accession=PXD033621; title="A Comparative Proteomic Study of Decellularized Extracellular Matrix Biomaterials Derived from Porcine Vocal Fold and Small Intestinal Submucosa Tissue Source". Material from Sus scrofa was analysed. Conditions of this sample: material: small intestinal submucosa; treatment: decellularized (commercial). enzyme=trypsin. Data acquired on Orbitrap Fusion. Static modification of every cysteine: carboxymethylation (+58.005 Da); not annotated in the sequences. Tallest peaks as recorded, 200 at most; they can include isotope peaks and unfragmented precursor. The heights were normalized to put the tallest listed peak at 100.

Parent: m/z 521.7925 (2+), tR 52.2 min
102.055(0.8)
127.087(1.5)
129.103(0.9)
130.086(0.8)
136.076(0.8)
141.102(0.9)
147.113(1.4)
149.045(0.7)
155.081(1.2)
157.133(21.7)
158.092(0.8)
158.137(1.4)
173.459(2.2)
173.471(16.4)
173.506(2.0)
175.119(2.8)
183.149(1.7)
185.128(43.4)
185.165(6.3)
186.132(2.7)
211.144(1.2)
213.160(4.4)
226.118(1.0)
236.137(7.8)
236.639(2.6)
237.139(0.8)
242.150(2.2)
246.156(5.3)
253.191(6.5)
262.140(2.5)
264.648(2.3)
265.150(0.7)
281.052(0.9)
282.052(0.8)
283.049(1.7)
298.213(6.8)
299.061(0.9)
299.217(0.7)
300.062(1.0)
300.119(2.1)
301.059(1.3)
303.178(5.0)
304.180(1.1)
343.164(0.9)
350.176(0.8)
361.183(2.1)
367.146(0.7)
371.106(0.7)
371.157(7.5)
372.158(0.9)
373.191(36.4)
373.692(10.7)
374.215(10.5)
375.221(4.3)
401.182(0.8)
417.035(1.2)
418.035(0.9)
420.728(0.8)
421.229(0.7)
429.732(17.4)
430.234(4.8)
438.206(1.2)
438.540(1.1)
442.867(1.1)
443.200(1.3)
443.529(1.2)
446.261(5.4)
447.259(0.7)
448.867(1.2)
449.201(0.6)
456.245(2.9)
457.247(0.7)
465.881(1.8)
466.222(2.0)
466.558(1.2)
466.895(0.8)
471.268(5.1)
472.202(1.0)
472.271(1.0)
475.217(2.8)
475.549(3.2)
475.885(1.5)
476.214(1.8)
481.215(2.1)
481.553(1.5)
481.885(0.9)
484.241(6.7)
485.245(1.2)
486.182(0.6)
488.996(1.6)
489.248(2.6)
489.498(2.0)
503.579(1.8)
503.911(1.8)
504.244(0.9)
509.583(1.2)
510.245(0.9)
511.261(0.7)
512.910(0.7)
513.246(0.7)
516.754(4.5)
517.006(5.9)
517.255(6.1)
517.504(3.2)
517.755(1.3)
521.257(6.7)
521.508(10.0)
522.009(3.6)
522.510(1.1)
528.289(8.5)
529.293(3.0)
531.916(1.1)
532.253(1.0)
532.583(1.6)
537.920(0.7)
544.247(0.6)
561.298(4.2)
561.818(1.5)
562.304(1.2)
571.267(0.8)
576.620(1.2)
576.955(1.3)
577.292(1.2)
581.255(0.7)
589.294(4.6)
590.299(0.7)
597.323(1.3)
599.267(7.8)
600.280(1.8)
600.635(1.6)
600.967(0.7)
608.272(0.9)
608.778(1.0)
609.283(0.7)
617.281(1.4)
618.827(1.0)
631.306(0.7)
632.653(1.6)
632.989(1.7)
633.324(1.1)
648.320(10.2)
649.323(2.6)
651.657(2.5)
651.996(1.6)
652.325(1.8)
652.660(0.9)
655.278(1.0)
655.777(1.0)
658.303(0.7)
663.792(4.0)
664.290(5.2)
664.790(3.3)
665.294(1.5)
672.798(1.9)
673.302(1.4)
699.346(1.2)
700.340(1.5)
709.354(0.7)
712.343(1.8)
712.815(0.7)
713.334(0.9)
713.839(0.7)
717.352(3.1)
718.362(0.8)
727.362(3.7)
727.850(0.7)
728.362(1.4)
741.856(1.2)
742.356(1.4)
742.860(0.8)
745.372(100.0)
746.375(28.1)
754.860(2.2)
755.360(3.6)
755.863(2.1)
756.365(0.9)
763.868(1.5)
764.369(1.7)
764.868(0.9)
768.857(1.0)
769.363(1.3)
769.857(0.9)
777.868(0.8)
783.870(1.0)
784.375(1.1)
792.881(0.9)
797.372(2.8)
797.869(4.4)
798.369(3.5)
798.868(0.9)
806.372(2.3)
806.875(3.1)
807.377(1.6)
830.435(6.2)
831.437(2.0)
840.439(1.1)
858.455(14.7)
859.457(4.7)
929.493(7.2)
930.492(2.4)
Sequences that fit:
1. LALPSDAIDK	0.99
Mods: none
Calculated monoisotopic mass: 1041.5706 Da
Error: -0.2 ppm
Explained intensity: 52%
Bonds covered: 7 of 9
Source protein: Gastrotropin (FABP6, P10289)
Residues: 22-31
Organism: Sus scrofa
Order taken from the database: S5-D6, A7-I8
Fragment annotation: 745.372: y7, 185.128: b2, 373.191: y7 2+, 746.375: y7 isotope, 157.133: a2, 429.732: y8 2+, 858.455: y8, 373.692: y7 2+ isotope, 648.320: y6, 599.267: internal-PSDAID, 371.157: internal-PSDA, 929.493: y9, 298.213: b3, 484.241: internal-PSDAI, 446.261: y4, 430.234: y8 2+ isotope, 859.457: y8 isotope, 727.362: y7-H2O, 456.245: y9-H2O 2+, 186.132: b2 isotope, 649.323: y6 isotope, 262.140: y2, 930.492: y9 isotope, 300.119: internal-PSD, 183.149: internal-LP-CO, 147.113: y1, 728.362: y7-H2O isotope, 158.137: a2 isotope, 597.323: b6, 211.144: internal-LP, 485.245: internal-PSDAI isotope, 840.439: y8-H2O, 372.158: internal-PSDA isotope, 129.103: y1-H2O, 130.086: y1-NH3, 420.728: y8-H2O 2+, 421.229: y8-H2O 2+ isotope, 299.217: b3 isotope